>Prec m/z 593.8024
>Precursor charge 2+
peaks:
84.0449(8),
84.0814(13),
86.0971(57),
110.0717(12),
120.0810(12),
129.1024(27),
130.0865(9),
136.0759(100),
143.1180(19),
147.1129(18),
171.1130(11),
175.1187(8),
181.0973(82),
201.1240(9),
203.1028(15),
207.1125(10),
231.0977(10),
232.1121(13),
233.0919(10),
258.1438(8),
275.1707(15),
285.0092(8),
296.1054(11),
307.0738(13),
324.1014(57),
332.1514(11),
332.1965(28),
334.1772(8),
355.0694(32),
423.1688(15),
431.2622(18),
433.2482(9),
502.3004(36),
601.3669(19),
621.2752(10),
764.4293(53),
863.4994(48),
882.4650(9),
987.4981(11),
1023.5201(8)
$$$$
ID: YC[+57.0215]VYVAVGQK (confidence 0.99)
Modified residues: carbamidomethylation on C2
Precursor error: +4.2 ppm
Share of listed intensity explained: 62%
Protein: ATP synthase subunit alpha (BJF96_g10129, A0A2J8E1K6)
Location: 243-252
Organism: Verticillium dahliae
Precursor neutral mass: 1185.590 Da
Residues whose order the peaks leave open: none
Peak annotations:
| m/z | ion |
|---|---|
| 147.1129 | y1 |
| 275.1707 | y2 |
| 332.1965 | y3 |
| 431.2622 | y4 |
| 502.3004 | y5 |
| 601.3669 | y6 |
| 764.4293 | y7 |
| 863.4994 | y8 |
| 1023.5201 | y9 |
| 324.1014 | b2 |
| 423.1688 | b3 |
| 129.1024 | y1-18 |
| 130.0865 | y1-17 |
| 258.1438 | y2-17 |
| 296.1054 | a2 |
| 143.1180 | internal VA-28 |
| 171.1130 | internal VA |
| 334.1772 | internal YVA |
| 433.2482 | internal VYVA |
| 84.0449 | imm Q-17 |
| 84.0814 | imm K-17 |
| 136.0759 | imm Y |

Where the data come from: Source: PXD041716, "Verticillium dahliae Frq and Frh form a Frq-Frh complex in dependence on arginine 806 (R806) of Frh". The biological material was derived from Verticillium dahliae JR2. The sample: strain: JR2; material: mycelium; medium: simulated xylem medium; time: 2 days; extract: GFP pull-down eluate. The enzyme used for digestion was trypsin. Data were collected on Q Exactive HF. The software merged each recognised isotope cluster into one peak at charge 1.